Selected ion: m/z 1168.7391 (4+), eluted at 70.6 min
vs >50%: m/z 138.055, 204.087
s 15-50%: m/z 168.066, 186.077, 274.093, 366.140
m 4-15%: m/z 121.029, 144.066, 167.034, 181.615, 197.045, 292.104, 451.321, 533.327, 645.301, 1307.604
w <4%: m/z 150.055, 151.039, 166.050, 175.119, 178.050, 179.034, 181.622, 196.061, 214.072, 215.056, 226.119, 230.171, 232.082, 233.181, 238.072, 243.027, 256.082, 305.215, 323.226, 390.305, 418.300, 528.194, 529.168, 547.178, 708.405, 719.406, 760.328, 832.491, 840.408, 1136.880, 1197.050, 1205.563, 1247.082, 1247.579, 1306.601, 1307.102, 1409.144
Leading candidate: no confident match

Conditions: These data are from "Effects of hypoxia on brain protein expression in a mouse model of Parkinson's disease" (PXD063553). This sample is of Mus musculus origin. Experimental condition: strain: C57BL/6J; material: substantia nigra; extract: phosphopeptide enrichment (Fe-NTA); method: TMTpro multiplex, Orbitrap LC-MS/MS; mixed conditions: alpha-synuclein monomer or preformed fibril injection, normoxia (21% oxygen) or hypoxia (11% oxygen). Peptides were produced with trypsin as the protease. These are HCD spectra.